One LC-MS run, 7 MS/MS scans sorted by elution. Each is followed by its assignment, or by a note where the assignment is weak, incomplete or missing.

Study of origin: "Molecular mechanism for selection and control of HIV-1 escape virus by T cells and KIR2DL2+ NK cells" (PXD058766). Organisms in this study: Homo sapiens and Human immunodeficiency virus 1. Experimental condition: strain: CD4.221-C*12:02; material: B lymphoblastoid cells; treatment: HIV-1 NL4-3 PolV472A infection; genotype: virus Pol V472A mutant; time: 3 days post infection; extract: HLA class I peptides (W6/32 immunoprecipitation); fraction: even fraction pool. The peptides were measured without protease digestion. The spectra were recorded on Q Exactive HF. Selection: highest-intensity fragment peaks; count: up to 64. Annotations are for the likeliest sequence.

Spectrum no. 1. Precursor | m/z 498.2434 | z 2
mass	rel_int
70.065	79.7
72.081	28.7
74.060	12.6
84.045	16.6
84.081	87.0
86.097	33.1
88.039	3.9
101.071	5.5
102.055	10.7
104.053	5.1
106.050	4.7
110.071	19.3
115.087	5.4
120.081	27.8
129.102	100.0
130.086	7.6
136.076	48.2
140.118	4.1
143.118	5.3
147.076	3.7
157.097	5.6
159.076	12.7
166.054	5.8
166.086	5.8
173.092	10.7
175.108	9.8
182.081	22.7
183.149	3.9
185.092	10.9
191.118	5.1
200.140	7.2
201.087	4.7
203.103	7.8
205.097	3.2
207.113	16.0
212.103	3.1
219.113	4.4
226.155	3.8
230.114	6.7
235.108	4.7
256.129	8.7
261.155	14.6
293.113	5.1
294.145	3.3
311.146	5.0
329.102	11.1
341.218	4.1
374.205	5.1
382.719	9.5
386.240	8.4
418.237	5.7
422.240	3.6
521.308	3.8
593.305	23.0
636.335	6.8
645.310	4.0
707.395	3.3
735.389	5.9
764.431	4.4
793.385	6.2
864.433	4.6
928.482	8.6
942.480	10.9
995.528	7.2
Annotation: imm P (70.07), a1 (74.06), imm E-H2O (84.05), imm E (102.06), imm F (120.08), y1 (166.09), a2 (175.11), b2-H2O (185.09), b2 (203.10), y2-H2O (235.11), b3-H2O (256.13), y5 (593.31), y7 (793.39)
Assignment: TTAEPSRSF (prob. 0.35)

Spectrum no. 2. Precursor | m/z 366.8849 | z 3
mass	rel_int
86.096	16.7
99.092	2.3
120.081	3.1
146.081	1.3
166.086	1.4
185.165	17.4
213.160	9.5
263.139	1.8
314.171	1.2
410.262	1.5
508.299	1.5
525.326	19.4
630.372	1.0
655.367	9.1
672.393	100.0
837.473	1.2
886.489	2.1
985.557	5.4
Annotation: imm L/I (86.10), imm F (120.08), y1 (166.09), a2 (185.17), b2 (213.16), y2 (263.14), int VVD (314.17), int PRR (410.26), y5-NH3 (655.37), y5 (672.39), y7 (886.49), y8 (985.56)
Assignment: LVVDPRRPF (prob. 0.95)
Formula: C51H83N15O12 | Calculated monoisotopic mass: 1097.6346 Da | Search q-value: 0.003

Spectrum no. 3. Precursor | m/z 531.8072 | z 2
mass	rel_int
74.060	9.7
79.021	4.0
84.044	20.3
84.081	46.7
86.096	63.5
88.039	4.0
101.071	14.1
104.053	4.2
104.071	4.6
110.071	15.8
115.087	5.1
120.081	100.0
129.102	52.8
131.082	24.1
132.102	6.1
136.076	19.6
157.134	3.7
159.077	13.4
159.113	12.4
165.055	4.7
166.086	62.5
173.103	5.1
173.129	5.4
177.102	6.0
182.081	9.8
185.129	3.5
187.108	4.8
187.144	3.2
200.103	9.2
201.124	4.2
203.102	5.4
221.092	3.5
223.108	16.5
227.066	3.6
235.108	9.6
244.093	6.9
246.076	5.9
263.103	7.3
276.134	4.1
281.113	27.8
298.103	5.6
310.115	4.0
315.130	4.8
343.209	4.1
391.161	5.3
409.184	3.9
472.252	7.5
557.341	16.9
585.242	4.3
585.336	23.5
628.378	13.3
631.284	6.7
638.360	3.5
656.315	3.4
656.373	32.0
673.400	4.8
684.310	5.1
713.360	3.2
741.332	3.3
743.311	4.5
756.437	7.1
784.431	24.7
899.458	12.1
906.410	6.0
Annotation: -
Assignment: unknown

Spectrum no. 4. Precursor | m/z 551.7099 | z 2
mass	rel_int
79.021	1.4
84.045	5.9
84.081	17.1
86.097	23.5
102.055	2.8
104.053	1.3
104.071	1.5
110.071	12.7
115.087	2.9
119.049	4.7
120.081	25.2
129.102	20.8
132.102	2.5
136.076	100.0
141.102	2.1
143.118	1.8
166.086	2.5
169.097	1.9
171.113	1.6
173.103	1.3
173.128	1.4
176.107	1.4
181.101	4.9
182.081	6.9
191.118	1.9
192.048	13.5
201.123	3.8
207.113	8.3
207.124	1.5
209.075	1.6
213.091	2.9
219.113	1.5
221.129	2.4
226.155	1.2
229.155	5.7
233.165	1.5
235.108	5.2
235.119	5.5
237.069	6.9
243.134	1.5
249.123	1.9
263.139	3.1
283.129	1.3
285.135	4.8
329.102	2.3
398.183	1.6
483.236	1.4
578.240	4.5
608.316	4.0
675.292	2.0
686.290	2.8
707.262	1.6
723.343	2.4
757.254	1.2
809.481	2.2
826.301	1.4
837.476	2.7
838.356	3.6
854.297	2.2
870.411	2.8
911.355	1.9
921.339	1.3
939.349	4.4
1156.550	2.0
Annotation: -
Assignment: no reliable match

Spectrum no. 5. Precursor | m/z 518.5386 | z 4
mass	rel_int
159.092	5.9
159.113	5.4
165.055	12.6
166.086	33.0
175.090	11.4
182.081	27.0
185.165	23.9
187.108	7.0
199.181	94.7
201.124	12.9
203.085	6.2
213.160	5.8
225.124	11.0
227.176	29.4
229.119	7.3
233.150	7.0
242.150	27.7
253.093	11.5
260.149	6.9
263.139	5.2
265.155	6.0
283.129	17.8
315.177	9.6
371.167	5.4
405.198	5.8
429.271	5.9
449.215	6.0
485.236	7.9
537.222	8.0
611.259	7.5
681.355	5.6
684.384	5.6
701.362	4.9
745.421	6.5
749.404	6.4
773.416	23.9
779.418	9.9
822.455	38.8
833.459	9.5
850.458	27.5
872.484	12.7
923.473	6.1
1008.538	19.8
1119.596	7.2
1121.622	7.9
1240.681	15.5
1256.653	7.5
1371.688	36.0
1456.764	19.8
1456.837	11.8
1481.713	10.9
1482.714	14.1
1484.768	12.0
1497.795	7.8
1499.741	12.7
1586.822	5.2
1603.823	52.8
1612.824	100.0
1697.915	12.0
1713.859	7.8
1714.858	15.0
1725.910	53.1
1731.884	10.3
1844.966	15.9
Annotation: a2 (199.18), b2 (227.18), y2 (233.15), int PVHD (449.22), y4 (485.24), y6 (681.36), y10 (1240.68), y12 (1456.76), y13 (1603.82), y14-H2O (1713.86), y14-NH3 (1714.86), y14 (1731.88), y15 (1844.97)
Assignment: LLLQFTDKRFQPVHDLT (prob. 0.98)
Formula: C96H151N25O26 | Calculated monoisotopic mass: 2070.1262 Da | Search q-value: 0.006

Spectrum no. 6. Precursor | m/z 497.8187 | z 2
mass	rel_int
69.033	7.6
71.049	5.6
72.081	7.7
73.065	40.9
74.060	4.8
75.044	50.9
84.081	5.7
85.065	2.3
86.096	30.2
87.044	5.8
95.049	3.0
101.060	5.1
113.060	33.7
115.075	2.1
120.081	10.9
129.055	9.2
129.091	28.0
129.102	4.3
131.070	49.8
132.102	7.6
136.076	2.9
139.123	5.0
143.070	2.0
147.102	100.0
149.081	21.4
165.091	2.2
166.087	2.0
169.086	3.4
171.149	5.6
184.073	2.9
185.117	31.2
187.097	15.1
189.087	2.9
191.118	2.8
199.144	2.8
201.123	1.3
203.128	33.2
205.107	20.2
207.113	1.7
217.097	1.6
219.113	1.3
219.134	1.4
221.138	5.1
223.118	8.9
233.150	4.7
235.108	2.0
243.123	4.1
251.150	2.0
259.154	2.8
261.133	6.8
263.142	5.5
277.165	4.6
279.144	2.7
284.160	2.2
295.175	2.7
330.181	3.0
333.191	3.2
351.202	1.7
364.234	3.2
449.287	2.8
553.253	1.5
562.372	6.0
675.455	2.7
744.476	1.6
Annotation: imm V (72.08), imm T (74.06), imm L/I (86.10), y1 (132.10), a2 (171.15), b2 (199.14), y2 (233.15), b4 (449.29), b5 (562.37), b6 (675.46), b7-H2O (744.48)
Assignment: VVIHLISTL (prob. 0.90)
Formula: C47H83N11O12 | Calculated monoisotopic mass: 993.6223 Da | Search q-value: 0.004

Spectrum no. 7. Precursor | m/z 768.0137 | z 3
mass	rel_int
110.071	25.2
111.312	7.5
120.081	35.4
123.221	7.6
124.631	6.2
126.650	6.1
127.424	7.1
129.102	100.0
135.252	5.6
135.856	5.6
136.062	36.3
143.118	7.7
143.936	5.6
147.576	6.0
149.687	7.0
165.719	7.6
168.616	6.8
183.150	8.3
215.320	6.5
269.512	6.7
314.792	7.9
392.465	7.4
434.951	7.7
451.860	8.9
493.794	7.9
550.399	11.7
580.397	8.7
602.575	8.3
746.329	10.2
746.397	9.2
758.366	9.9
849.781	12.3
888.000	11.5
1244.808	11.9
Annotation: -
Assignment: no confident match